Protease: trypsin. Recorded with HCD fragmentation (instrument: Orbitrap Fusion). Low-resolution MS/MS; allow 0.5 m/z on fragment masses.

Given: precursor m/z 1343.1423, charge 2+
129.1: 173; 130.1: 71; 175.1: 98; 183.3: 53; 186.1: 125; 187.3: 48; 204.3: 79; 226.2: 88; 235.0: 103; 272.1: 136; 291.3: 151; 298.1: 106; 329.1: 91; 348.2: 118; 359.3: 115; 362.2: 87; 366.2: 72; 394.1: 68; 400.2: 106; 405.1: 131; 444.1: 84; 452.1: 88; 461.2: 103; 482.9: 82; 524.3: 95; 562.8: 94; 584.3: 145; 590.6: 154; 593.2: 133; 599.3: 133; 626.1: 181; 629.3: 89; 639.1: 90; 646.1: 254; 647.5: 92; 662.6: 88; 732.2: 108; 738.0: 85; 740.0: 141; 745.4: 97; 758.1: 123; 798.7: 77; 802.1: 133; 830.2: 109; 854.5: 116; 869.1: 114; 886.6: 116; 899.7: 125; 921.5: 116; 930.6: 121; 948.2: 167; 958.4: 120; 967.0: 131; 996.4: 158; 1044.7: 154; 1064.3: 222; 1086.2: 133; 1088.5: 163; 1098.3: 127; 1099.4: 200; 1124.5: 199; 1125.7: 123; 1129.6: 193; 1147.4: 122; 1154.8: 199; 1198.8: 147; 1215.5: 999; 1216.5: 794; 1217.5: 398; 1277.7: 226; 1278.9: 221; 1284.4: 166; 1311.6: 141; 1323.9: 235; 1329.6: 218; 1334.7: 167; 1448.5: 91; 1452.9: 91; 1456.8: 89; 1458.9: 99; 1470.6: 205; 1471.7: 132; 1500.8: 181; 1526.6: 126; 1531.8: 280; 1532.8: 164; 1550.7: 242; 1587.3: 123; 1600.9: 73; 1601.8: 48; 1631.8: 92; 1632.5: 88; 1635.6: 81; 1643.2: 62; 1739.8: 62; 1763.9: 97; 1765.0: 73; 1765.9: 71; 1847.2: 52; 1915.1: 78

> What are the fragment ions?
  129.1 y1-H2O
  186.1 y2-H2O
  204.3 y2
  298.1 a3
  362.2 y4
  461.2 y5
  629.3 b6
  948.2 y9
  958.4 b9
  1215.5 y12 or b11
  1329.6 a13
  1470.6 y15 or b14
  1550.7 b15-NH3

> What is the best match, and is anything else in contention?
(pyro)-QLTESSEEAKEAAIPGLNEDEVASGK - 99%